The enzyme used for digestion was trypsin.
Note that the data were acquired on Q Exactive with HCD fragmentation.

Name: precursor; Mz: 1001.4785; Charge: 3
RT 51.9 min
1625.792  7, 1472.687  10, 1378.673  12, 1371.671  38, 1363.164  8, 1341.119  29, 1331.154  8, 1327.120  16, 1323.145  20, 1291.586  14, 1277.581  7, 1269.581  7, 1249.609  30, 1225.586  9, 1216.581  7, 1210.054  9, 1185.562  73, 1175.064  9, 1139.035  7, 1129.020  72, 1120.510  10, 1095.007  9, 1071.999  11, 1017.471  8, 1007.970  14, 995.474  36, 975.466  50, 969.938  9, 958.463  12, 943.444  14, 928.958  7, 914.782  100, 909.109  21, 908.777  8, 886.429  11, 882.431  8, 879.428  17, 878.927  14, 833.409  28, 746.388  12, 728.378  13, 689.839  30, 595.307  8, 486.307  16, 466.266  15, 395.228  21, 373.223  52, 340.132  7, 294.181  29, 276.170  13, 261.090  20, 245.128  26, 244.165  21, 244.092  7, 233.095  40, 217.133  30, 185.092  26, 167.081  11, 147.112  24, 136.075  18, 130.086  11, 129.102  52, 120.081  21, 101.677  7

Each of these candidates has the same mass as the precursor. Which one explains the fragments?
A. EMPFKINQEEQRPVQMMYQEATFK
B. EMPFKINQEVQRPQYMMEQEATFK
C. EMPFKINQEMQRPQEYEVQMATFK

Answer: A

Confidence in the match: 0.99
What each peak is:
147.112	y_1
294.181	y_2
395.228	y_3
466.266	y_4
595.307	y_5
886.429	y_7
1017.471	y_8
1472.687	y_12
878.927	y_14++
943.444	y_15++
1007.970	y_16++
1071.999	y_17++
1129.020	y_18++
1185.562	y_19++
1249.609	y_20++
1323.145	y_21++
882.431	y_21+++
1371.671	y_22++
914.782	y_22+++
958.463	y_23+++
261.090	b_2
746.388	b_6
129.102	y_1-H2O
130.086	y_1-NH3
276.170	y_2-H2O
1120.510	y_18-NH3++
1363.164	y_22-NH3++
340.132	b_3-H2O
728.378	b_6-H2O
233.095	a_2
995.474	precursor-H2O+++
217.133	internal-PF-CO
245.128	internal-PF
373.223	internal-PFK
486.307	internal-PFKI
120.081	F immonium
136.075	Y immonium
879.428	y_14++ iso1